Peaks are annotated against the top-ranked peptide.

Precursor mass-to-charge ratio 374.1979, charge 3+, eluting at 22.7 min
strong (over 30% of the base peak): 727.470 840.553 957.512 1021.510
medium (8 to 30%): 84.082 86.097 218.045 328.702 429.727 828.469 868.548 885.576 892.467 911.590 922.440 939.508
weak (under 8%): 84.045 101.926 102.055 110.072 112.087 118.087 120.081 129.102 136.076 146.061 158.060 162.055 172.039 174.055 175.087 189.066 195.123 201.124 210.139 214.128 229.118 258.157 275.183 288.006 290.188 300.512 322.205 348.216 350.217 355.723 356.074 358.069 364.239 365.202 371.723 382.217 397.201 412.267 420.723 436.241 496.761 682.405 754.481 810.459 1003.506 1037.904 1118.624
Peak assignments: 118.087 is y1 +V, 382.217 is y6(2+), 892.467 is y7 +E, 1021.510 is y8 +E, 229.118 is b2 +VE, 1003.506 is b8, 350.217 is y6-CH4SO(2+), 828.469 is y7-CH4SO, 957.512 is y8-CH4SO, 939.508 is b8-CH4SO, 201.124 is a2, 84.045 is imm. E-H2O, 102.055 is imm. E, 112.087 is imm. R-NH3
Peptide call: VEEM(+15.99)RSRVV (moderate, 80%)
Observed mass: 1119.572 Da

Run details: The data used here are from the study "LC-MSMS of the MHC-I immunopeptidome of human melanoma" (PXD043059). Organism of origin: Homo sapiens. Protease: none. Mass spectrometer: orbitrap.